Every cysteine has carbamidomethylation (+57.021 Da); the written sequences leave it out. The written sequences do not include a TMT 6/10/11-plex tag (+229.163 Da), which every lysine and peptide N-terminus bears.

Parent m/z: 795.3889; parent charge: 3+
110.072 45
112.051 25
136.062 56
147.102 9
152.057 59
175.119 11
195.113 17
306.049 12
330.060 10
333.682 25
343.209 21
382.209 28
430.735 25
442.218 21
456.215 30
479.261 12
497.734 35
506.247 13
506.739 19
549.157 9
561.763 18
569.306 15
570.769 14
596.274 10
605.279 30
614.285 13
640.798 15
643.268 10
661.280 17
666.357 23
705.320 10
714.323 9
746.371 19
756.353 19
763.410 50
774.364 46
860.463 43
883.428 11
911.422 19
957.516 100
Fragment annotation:
- y9, 957.516
- y7, 763.410
- b4, 774.364
- imm. H, 110.072
- y8, 860.463
- b6-H2O 2+, 497.734
- b5 2+, 456.215
- b8-H2O 2+, 605.279
- y7 2+, 382.209
- y8 2+, 430.735
- y6 2+, 333.682
- y6, 666.357
- y3, 343.209
- a4, 746.371
- b4-H2O, 756.353
- b5, 911.422
- b6 2+, 506.739
- b7-H2O 2+, 561.763
- b3, 661.280
- PP internal, 195.113
- b9-H2O 2+, 640.798
- y5, 569.306
- b7 2+, 570.769
- b8 2+, 614.285
- y9 2+, 479.261
- y1, 175.119
- a5, 883.428
- b10-H2O 2+, 705.320
- b3-H2O, 643.268
- b10 2+, 714.323
Peptide call: Y[Phospho]STLHTQSAEPPPPPEPAR
Match probability: 0.99
Chemical formula: C100[13C]4H160N26[15N]O35P | Theoretical neutral mass: 2383.1412 Da | Precursor mass error: +1.5 ppm | Matched intensity: 77% | Backbone bonds with an ion: 13 of 18 | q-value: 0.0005 | Taxon: Homo sapiens | Neutral mass: 2383.145 Da

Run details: Sampled organism(s): Homo sapiens. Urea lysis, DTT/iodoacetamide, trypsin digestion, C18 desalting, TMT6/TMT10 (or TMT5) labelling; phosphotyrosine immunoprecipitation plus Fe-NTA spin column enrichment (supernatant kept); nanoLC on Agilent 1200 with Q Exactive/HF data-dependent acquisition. The sample: strain: patient-derived xenograft line GBM22; material: glioblastoma xenograft tumour tissue; health: glioblastoma; method: TMT6plex labelling. Proteins were subjected to digestion with trypsin. Ions fragmented via HCD.